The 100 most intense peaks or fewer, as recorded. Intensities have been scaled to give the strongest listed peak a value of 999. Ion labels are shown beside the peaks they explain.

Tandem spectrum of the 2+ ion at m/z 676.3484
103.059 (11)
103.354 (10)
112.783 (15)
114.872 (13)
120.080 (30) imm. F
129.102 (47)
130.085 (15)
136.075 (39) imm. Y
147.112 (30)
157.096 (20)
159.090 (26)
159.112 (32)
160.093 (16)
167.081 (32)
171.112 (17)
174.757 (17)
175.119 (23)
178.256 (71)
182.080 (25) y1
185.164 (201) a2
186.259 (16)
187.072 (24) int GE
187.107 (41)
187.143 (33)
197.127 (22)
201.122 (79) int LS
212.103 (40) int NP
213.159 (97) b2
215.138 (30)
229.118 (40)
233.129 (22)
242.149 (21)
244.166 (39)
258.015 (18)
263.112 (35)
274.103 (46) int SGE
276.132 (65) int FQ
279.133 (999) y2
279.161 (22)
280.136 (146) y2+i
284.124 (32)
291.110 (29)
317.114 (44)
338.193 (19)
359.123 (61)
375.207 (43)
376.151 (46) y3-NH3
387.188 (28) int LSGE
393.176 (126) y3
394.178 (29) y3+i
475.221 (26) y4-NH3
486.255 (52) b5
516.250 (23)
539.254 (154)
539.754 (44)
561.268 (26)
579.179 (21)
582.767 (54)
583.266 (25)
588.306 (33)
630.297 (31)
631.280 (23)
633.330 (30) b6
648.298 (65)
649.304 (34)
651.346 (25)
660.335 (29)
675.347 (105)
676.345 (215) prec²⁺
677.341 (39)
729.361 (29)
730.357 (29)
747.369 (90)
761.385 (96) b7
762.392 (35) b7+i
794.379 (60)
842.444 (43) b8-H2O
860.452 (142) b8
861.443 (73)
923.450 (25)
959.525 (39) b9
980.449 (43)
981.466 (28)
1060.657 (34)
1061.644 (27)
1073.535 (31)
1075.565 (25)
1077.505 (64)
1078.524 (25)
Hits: {"VLSGEFQVVNPY": "99%"}
Modifications: none | Theoretical neutral mass: 1350.6820 Da | Matched intensity: 54% | Backbone bonds with an ion: 8 of 11 | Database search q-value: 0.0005 | Order taken from the database: V1-L2, S3-E5

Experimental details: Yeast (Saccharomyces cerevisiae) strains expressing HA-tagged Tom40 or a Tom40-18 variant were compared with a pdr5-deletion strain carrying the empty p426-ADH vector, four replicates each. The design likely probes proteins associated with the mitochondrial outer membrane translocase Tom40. The proteins were cleaved with trypsin. Tandem mass spectra were obtained by HCD.